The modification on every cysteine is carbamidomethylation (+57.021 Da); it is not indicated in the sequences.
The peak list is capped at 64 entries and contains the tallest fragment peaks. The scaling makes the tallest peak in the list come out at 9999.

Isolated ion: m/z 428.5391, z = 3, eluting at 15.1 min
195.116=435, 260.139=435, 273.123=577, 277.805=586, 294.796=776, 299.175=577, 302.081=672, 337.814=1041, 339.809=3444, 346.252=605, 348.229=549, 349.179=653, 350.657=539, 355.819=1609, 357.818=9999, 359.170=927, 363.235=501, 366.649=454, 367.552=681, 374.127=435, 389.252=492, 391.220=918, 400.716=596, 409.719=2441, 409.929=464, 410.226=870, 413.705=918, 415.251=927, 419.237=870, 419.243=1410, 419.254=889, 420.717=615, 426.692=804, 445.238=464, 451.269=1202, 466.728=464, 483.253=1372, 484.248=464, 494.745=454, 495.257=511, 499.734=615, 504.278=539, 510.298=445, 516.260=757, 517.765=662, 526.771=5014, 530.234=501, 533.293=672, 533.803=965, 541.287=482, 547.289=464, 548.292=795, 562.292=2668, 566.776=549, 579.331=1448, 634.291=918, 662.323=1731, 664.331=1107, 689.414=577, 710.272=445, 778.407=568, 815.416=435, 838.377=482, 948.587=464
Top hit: CASFRENMLR
Assignment confidence: secure, 99%
Monoisotopic mass: 1282.5911 Da
Backbone bonds with an ion: 7 of 9
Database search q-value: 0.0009
Observed mass: 1282.595 Da
Stretches of unproven order: M8-R10
Ions assigned: y6-H2O++ 400.716 | y6++ 409.719 | y3 419.243 | y7++ 483.253 | y4-NH3 516.260 | y8-H2O++ 517.765 | y8++ 526.771 | y4 533.293 | y9++ 562.292 | y5 662.323

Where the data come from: The sample was prepared from Ovis aries. Digested with trypsin. For these measurements the instrument was timsTOF Pro.